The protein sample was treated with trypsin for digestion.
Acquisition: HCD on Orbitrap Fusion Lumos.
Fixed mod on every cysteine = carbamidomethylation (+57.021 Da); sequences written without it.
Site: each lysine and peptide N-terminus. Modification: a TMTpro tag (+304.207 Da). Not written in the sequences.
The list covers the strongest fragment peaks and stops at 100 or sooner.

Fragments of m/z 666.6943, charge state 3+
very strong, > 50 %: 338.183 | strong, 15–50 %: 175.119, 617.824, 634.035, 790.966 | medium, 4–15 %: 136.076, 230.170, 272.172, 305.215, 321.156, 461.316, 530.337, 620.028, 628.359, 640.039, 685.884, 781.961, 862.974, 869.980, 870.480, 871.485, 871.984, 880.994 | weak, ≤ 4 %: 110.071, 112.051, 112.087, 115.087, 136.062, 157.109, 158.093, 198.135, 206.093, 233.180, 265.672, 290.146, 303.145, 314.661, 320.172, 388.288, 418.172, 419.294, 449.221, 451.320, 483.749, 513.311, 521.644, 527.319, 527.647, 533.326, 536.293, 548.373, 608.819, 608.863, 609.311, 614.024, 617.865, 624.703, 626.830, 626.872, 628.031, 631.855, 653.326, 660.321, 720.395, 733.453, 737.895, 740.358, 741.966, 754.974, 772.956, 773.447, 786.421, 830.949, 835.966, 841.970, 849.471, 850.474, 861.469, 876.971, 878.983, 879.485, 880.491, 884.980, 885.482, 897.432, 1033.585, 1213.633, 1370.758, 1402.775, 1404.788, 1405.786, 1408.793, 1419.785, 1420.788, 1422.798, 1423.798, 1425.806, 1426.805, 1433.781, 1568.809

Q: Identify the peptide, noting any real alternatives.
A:
  RS[Phospho]PTKSSLDYR | 99%

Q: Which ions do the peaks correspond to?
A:
y(1) 175.119
y(2) 338.183
y(5) 653.326
y(6) 740.358
y(9) 1370.758
y(9)(2+) 685.884
b(1) 461.316
b(2)(2+) 314.661
b(9)(2+) 830.949
y(1)-18 157.109
y(1)-17 158.093
y(2)-18 320.172
y(2)-17 321.156
y(10)-98(2+) 720.395
b(2)-98 530.337
b(2)-98(2+) 265.672
b(9)-98(2+) 781.961
prec-98(3+) 634.035
imm. R-17 112.087
imm. Y 136.076
whole tag 305.215

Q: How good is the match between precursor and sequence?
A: Theory gives m/z 666.6937; the error is then +0.9 ppm.

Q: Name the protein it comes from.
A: RNA-binding protein 14 (RBM14, Q96PK6), residues 626 to 636.

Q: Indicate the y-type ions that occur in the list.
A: y1, y2, y5, y6 and y9.

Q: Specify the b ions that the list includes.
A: b1, b2 and b9.